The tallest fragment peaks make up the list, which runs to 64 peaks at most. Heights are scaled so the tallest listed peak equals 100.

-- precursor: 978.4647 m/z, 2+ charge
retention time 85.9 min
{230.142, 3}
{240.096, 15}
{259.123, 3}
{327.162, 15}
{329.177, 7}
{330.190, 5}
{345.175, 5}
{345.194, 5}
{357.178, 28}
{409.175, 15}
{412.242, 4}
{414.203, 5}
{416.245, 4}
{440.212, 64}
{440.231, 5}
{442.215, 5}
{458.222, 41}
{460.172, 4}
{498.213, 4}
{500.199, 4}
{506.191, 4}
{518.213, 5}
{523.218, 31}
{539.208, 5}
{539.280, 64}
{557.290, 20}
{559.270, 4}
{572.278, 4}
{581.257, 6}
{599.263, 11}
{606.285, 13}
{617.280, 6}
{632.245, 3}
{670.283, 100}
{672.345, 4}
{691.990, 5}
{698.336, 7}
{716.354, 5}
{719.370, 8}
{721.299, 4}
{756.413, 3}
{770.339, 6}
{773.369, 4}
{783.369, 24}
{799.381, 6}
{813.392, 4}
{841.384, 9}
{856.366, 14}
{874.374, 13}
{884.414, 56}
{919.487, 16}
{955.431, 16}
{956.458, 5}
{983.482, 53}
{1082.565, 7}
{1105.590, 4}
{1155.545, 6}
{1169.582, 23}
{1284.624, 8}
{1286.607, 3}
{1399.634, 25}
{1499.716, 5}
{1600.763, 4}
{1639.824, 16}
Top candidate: (ac)-ASGVTVDDSVVTIFNDM(ox)K
Confidence: confident, 99%
Mods: acetylation on the N-terminus and oxidation on M17 | Calculated monoisotopic mass: 1954.9194 Da | Error: -2.3 ppm | Explained intensity: 75% | Precursor neutral mass: 1954.915 Da
Peaks accounted for: b3-H2O at 240.096 | a4 at 329.177 | y3-CH4SO at 345.175 | b4 at 357.178 | y3 at 409.175 | b5-H2O at 440.212 | b5 at 458.222 | y4-NH3 at 506.191 | y4 at 523.218 | b6-H2O at 539.280 | b6 at 557.290 | y5-CH4SO at 606.285 | y5 at 670.283 | y6-CH4SO at 719.370 | y6 at 783.369 | b9-H2O at 856.366 | b9 at 874.374 | y7 at 884.414 | y8-CH4SO at 919.487 | b10-H2O at 955.431 | y8 at 983.482 | y10-CH4SO at 1105.590 | b12-H2O at 1155.545 | y10 at 1169.582 | y12 at 1399.634

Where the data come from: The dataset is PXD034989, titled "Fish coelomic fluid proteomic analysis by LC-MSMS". Digestion was done with trypsin. Data were collected on timsTOF Pro.